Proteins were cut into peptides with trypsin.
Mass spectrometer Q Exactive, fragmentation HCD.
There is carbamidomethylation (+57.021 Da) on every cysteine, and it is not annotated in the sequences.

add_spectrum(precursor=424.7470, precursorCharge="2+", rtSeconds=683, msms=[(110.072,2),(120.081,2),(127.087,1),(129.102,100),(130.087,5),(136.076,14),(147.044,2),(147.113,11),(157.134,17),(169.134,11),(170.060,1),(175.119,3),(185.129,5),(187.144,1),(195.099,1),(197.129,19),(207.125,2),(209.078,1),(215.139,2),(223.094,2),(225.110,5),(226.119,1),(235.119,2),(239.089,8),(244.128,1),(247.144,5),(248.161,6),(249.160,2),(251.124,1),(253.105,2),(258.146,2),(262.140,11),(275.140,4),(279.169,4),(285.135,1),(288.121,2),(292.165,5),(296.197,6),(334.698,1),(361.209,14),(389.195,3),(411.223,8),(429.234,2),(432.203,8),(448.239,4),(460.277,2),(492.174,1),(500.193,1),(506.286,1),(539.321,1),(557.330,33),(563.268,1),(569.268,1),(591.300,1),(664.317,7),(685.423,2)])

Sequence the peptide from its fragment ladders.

The precursor m/z of 424.7470 at charge 2+ translates to a neutral mass of 847.479 Da.

Take water plus a proton (19.018) as the start and read the y series from the C-terminus:
y1 147.113: +128.095 = K
y2 262.140: +115.027 = D
y3 361.209: +99.069 = V
y4 460.277: +99.068 = V
y5 557.330: +97.053 = P
y6 685.423: +128.093 = K
Whole peptide (MH+) minus the last y ion: 163.06 = Y

The peptide matched here is YKPVVDK; its mass is calculated as 847.480 Da.

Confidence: very high
Fragment ions:
129.10	y1-H2O
130.09	y1-NH3
136.08	imm Y
147.11	y1
244.13	y2-H2O
262.14	y2
275.14	b2-NH3
279.17	y5²⁺
292.17	b2
296.20	int PVV
361.21	y3
411.22	int PVVD
460.28	y4
539.32	y5-H2O
557.33	y5
685.42	y6